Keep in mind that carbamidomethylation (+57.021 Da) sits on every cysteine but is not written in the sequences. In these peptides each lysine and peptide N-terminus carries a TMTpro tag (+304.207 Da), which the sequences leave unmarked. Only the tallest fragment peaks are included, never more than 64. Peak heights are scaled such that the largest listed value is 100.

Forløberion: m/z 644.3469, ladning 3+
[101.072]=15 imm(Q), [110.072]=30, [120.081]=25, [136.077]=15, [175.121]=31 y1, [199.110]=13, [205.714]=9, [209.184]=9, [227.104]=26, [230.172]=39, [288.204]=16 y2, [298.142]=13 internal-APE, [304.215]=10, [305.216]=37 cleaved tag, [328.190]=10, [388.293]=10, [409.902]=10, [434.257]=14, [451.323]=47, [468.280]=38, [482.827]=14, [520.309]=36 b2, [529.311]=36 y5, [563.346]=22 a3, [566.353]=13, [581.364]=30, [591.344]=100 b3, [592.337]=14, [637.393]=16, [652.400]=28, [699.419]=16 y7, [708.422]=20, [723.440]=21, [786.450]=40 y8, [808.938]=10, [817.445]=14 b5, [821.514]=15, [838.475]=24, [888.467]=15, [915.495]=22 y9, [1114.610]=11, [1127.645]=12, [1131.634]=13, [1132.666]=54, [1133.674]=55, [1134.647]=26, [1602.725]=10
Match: NTAPEAQESGLPSGLR (99%)
Formula: C75[13C]7H136N22[15N]2O29
Calculated mass: 1930.0081 Da
Explained intensity: 36%
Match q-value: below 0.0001
Protein: Ankyrin repeat domain 34A (Ankrd34a, B2RW11)
Location: 314-329
Organism: Mus musculus
Observed mass: 1930.019 Da
Order not shown by the fragments: N1-T2, P4-E5, A6-Q7, G10-L11, P12-G14

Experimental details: The analysed material came from Mus musculus. Sample details: material: medial prefrontal cortex. Digestion: trypsin. The instrument used was Orbitrap Fusion Lumos.